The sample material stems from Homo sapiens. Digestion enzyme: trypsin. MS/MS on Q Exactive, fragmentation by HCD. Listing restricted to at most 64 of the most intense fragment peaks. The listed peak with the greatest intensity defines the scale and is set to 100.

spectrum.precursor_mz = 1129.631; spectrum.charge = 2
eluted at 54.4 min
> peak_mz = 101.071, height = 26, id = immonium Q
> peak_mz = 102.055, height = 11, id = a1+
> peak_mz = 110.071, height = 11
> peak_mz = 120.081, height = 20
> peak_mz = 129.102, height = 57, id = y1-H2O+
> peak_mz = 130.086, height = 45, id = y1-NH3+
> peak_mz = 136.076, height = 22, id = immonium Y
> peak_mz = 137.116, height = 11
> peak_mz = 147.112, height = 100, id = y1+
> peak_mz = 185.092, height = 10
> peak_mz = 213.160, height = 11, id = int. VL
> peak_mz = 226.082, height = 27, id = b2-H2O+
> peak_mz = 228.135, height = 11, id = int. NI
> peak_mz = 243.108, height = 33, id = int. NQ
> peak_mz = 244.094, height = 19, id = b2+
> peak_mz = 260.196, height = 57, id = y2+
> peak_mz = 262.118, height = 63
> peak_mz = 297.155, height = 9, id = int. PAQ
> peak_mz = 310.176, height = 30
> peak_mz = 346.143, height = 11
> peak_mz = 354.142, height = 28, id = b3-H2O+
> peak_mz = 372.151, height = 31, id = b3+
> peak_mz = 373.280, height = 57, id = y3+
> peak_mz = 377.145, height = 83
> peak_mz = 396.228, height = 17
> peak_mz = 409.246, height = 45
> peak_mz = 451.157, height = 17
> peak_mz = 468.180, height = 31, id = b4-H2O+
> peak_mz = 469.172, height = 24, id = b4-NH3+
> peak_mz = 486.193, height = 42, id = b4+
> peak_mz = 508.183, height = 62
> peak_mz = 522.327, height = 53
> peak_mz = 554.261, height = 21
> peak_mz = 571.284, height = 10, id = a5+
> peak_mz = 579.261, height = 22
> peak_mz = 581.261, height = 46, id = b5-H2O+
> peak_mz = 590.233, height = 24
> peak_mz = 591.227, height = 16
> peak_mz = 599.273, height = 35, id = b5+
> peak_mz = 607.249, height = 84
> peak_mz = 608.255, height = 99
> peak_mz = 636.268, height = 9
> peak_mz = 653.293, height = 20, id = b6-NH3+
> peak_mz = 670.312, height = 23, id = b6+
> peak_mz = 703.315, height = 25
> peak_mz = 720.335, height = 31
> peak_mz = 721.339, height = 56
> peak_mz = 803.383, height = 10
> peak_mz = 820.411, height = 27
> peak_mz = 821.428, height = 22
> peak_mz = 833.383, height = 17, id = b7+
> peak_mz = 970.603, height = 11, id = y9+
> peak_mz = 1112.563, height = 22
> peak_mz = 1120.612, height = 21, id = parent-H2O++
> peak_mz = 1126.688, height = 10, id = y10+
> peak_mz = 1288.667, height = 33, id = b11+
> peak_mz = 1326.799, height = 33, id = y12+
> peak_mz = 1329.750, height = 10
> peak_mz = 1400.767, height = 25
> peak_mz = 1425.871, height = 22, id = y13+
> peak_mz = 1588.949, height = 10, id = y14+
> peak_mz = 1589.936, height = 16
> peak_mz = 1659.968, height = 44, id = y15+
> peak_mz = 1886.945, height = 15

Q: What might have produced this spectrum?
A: ENQNIAYVSLRPAQTTVLIK (prob. 99%)

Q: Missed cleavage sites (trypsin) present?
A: No, none.

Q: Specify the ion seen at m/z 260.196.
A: m/z 260.196 is assigned as y2+, that is, the last 2 residues (IK), charge 1+.

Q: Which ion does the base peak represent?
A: That's y1+ at m/z 147.112, in other words the last residue (K), charge 1+.

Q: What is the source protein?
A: WD repeat-containing protein 76 (WDR76, Q9H967), residues 26 to 45.